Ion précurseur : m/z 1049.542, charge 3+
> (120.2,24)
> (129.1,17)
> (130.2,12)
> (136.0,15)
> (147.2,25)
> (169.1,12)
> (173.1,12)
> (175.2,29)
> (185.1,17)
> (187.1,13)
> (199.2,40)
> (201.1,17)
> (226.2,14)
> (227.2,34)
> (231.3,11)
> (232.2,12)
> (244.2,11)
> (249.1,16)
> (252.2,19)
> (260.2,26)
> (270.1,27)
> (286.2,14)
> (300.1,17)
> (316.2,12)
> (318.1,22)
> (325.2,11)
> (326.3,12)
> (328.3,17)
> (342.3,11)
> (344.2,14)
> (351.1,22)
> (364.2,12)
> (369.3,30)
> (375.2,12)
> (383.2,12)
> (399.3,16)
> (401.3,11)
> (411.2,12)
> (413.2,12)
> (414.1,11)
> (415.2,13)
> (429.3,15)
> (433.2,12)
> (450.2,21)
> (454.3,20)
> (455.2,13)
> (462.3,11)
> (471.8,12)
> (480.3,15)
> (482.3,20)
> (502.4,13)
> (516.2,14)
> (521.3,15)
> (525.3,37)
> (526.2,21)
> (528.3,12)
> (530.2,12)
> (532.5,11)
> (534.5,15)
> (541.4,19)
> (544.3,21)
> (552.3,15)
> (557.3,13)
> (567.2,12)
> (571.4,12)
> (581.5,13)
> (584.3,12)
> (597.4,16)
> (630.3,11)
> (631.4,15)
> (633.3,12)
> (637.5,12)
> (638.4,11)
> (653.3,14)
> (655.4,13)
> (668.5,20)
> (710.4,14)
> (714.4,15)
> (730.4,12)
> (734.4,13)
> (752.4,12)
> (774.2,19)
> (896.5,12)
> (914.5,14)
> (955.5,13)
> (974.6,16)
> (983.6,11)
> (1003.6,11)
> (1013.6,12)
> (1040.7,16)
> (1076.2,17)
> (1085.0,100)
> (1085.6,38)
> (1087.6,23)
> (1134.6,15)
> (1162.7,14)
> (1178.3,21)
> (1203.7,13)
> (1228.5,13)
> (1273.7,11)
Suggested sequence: LLTTDM(ox)TSVPATVIGEEVADLSLRENDIK 99%
Formula: C134H228N34O50S; Explained intensity: 23%; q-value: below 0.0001; Precursor neutral mass: 3145.604 Da
Annotation: 129.1 = y1-H2O; 147.2 = y1; 199.2 = a2; 227.2 = b2; 260.2 = y2; 328.3 = b3; 375.2 = y3; 401.3 = a4; 429.3 = b4; 544.3 = b5; 730.4 = b14++; 974.6 = y8; 1085.0 = y20++; 1134.6 = y21++; 1178.3 = y22++ or b23-H2O++; 1273.7 = y11

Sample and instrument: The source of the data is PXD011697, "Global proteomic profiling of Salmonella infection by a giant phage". The sample analysed here came from Salmonella phage SPN3US. enzyme=trypsin. Mass spectrometer: Orbitrap Fusion Lumos. Low-resolution MS/MS; allow 0.5 m/z on fragment masses.